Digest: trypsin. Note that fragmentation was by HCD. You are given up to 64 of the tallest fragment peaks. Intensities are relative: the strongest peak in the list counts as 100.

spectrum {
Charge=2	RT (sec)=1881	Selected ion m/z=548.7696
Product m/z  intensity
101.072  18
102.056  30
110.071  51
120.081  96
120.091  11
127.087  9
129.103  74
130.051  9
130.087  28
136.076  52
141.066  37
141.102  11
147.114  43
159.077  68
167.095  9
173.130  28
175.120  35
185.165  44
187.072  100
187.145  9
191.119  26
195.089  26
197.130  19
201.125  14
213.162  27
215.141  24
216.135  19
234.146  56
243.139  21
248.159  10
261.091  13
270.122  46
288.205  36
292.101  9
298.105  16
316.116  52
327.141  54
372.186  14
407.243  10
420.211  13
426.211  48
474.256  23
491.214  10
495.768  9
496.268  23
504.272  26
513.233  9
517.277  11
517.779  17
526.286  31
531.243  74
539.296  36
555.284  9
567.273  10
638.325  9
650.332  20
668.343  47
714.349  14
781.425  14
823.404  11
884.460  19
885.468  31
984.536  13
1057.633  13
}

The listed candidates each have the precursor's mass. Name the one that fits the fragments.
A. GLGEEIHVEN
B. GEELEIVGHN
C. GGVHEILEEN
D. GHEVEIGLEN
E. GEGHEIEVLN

Result: B, GEELEIVGHN.

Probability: 0.99
Peak labels: y2 at 270.12 | y3 at 327.14 | y4 at 426.21 | y5 at 539.30 | y6 at 668.34 | y7 at 781.43 | b2 at 187.07 | b3 at 316.12 | y6-18 at 650.33 | b3-18 at 298.11 | a2 at 159.08 | int IVGH at 407.24 | immonium E at 102.06 | immonium H at 110.07